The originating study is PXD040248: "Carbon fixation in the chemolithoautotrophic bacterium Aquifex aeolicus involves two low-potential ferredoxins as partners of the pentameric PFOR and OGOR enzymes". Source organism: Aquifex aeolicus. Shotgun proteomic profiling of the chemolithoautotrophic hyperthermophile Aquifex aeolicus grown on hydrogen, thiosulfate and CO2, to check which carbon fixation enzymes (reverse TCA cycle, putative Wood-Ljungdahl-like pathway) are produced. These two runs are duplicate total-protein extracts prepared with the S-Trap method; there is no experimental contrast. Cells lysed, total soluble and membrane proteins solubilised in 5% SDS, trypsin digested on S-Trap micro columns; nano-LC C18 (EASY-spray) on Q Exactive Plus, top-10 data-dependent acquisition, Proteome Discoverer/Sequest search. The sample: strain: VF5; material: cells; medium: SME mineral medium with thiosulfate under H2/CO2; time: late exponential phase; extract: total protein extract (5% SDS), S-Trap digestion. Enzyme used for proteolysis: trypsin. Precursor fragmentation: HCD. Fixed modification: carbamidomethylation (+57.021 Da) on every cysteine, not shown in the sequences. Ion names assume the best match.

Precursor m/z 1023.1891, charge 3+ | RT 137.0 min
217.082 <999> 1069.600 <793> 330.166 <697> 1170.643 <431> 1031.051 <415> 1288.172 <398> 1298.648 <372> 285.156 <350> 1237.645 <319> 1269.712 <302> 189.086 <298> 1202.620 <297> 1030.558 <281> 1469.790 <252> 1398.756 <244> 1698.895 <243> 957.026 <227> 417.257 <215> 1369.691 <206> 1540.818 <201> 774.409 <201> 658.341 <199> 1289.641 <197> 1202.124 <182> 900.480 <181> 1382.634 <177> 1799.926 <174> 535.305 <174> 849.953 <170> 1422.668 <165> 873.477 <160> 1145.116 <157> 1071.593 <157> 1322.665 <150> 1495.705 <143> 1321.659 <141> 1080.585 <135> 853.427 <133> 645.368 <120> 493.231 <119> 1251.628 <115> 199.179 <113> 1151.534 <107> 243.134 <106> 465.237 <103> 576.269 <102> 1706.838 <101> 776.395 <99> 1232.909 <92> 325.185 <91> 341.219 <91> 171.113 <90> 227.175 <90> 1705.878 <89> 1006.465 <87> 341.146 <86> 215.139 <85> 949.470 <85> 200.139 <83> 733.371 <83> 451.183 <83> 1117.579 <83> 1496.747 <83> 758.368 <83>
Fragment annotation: {"a2+": 189.086, "int LT": 215.139, "b2+": 217.082, "int EL": 243.134, "b3+": 330.166, "y3+": 417.257, "int YTAD": 451.183, "a4+": 465.237, "b4+": 493.231, "y9++": 535.305, "b5-H2O+": 576.269, "y5+": 645.368, "y6+": 774.409, "y16++": 849.953, "y7+": 873.477, "y17++": 900.480, "y18++": 957.026, "y19++": 1030.558, "y19++ M+1": 1031.051, "y9+": 1069.600, "y20-NH3++": 1071.593, "y10+": 1170.643, "y22++": 1202.124, "y22++ M+1": 1202.620, "y23++": 1237.645, "y11+": 1269.712, "y24++": 1288.172, "y25++": 1369.691, "y12+": 1398.756, "y13+": 1469.790, "y14+": 1540.818, "y16+": 1698.895, "y17+": 1799.926}
Ranked matches:
1. SELYTADEVFLTGTAAEVTPVVEIDNRK [99%]
Formula: C135H215N33O48
Matched intensity: 69%
Bonds covered: 19 of 27